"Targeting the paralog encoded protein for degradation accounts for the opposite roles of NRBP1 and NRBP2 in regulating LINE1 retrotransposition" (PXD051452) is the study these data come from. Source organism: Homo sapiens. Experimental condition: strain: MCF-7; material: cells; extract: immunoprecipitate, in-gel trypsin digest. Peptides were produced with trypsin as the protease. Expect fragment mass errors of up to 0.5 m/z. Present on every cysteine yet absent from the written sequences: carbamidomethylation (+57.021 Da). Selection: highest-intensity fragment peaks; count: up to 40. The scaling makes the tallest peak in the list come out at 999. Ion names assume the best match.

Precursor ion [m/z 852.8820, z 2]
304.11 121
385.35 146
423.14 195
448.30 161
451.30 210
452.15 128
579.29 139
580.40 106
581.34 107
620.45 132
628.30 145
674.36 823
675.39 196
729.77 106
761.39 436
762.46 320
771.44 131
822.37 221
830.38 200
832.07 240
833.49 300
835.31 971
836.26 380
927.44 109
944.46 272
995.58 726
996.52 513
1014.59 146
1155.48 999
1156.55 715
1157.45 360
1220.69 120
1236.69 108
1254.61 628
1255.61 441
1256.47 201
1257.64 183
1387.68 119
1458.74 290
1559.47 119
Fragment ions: 448.30 y4+; 674.36 y6+; 761.39 y7+; 995.58 y9+; 1155.48 y10+; 1254.61 y11+; 1458.74 y13+; 729.77 y13++; 304.11 b3+; 451.30 b4+; 944.46 b8+; 830.38 y8-H2O+; 1236.69 y11-H2O+; 675.39 y6+ isotope; 996.52 y9+ isotope; 1156.55 y10+ isotope; 1255.61 y11+ isotope
Candidates:
1. [Acetyl]-GFGFVCFSSPEEATK: 85%
Mass error: -0.4 ppm; Share of listed intensity explained: 58%; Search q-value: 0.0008; Order not fixed by the main ion series: G1-F2, F7-S8, P10-E11, E12-K15